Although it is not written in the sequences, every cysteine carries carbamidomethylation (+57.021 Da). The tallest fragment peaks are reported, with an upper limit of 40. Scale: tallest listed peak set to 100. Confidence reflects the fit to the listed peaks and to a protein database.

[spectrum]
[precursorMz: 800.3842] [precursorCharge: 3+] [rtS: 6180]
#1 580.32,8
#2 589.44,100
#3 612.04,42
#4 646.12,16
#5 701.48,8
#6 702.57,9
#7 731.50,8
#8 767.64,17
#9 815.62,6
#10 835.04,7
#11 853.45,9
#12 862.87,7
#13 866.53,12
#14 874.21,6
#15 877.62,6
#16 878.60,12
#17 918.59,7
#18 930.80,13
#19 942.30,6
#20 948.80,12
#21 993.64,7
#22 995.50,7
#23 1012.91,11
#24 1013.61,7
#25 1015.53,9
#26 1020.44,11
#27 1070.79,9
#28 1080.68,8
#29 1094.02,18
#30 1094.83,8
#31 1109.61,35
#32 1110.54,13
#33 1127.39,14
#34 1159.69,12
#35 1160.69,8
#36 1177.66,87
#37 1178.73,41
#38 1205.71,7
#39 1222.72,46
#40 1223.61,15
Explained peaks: 731.50 (y6), 878.60 (y7), 993.64 (y8), 1080.68 (y9), 1177.66 (y10), 589.44 (y10++), 646.12 (y11++), 767.64 (y13++), 877.62 (y15++), 942.30 (y16++), 1015.53 (y17++), 866.53 (b8), 995.50 (b9), 1109.61 (b10), 1222.72 (b11), 612.04 (b11++), 835.04 (b15++), 948.80 (b17++), 1012.91 (b18++), 1159.69 (y10-H2O), 1205.71 (b11-NH3), 1070.79 (b19++ or y18-H2O++), 1127.39 (b20++ or y19-H2O++), 1110.54 (b10 M+1), 1178.73 (y10 M+1), 1223.61 (b11 M+1)
Leading candidate: AGLQFEGYENLPSDFNLEDLK (confident, 99%)
Modified residues: none
Molecular formula: C108H159N25O37
Explained intensity: 82%
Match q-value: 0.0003
Source protein: Uncharacterized protein (mhp493, Q600G2)
Protein positions: 699-719
Protein's organism: Mesomycoplasma hyopneumoniae

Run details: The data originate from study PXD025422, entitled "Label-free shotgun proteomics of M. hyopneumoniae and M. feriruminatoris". Organisms in this study: Mesomycoplasma hyopneumoniae 232 and Mycoplasma feriruminatoris. Recorded for this sample: strain: 232; material: cells; medium: Hayflick medium without glucose with 0.5% sodium pyruvate; time: 48 h growth. The protease here was trypsin. Measured on LTQ Orbitrap Velos (CID). Low-resolution MS/MS; allow 0.5 m/z on fragment masses.